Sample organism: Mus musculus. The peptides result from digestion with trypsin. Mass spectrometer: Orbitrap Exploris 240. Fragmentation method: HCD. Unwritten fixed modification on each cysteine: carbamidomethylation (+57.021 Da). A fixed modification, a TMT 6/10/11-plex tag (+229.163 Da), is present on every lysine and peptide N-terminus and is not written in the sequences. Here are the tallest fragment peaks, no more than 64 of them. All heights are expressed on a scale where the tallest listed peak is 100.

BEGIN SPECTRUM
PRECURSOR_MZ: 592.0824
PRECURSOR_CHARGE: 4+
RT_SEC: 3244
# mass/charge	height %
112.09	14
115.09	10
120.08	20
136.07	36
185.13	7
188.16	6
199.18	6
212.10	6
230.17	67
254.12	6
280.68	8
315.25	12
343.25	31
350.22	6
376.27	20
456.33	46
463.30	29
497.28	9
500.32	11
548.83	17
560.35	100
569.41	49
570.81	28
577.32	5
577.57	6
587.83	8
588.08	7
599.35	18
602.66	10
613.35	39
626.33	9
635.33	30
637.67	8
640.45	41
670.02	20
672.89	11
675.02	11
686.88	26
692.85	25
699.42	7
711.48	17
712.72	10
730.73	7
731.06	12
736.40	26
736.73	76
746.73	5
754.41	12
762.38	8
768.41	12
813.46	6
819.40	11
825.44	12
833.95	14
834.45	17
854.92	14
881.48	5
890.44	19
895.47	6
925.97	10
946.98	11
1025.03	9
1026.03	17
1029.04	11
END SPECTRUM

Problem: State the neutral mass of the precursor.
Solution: A neutral mass of 2364.300 Da follows from (m/z − 1.00728) × 4.

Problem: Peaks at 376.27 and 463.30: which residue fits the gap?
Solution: The spacing of 87.03 matches serine (S), whose residue mass is 87.03.

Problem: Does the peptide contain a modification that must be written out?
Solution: No, none.

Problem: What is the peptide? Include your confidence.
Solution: LILAANRDEFYNRPSK
P(correct): 0.99
Lower-ranked matches: none

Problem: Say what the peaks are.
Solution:
| m/z | ion |
|---|---|
| 112.09 | immonium R-NH3 |
| 120.08 | immonium F |
| 136.07 | immonium Y |
| 185.13 | internal LA |
| 230.17 | whole tag |
| 280.68 | y3++ |
| 315.25 | a1 |
| 343.25 | b1 |
| 350.22 | y4-NH3++ |
| 376.27 | y1 |
| 456.33 | b2 |
| 463.30 | y2 |
| 497.28 | y6++ |
| 548.83 | b8++ |
| 560.35 | y3 |
| 569.41 | b3 |
| 570.81 | y7++ |
| 587.83 | precursor-NH3++++ |
| 588.08 | precursor-NH3++++ isotope |
| 602.66 | b13+++ |
| 613.35 | b9++ |
| 626.33 | y8-H2O++ |
| 635.33 | y8++ |
| 640.45 | b4 |
| 675.02 | y15+++ |
| 686.88 | b10++ |
| 692.85 | y9++ |
| 699.42 | y4-NH3 |
| 711.48 | b5 |
| 762.38 | y10-NH3++ |
| 768.41 | b11++ |
| 813.46 | y5-NH3 |
| 819.40 | y11-NH3++ |
| 825.44 | b12++ |
| 854.92 | y12-NH3++ |
| 890.44 | y13-NH3++ |
| 946.98 | y14-NH3++ |

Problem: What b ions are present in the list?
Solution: b1, b2, b3, b4, b5, b8, b9, b10, b11, b12 and b13.

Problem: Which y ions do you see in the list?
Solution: y1, y2, y3, y6, y7, y8, y9 and y15.

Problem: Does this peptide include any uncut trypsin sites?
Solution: Cleavage did not occur after R7; the total is 1.